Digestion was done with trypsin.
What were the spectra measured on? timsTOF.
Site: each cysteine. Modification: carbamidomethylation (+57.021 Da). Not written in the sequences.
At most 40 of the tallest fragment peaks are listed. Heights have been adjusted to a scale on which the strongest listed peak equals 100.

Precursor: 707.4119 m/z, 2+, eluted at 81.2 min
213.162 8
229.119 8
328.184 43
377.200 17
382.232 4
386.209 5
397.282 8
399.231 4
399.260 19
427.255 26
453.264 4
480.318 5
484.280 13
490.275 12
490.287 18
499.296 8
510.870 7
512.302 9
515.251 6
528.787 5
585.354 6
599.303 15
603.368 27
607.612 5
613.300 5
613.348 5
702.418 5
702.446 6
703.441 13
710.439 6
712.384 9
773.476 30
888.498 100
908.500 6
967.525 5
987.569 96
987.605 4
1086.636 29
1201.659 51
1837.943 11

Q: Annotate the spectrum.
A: 377.20 [y3+]; 490.29 [y4+]; 603.37 [y5+]; 702.45 [y6+]; 773.48 [y7+]; 888.50 [y8+]; 987.57 [y9+]; 1086.64 [y10+]; 1201.66 [y11+]; 213.16 [b2+]; 328.18 [b3+]; 427.26 [b4+]; 712.38 [b7+]; 585.35 [y5-H2O+]; 399.26 [a4+]; 229.12 [internal LD]; 397.28 [internal AVIL]

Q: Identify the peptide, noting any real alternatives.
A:
1. VLDVVDAVILTEK [almost certain]

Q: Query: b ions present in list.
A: b2, b3, b4 and b7.

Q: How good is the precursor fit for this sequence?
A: The calculated m/z is 707.4136, so the error is -2.4 ppm.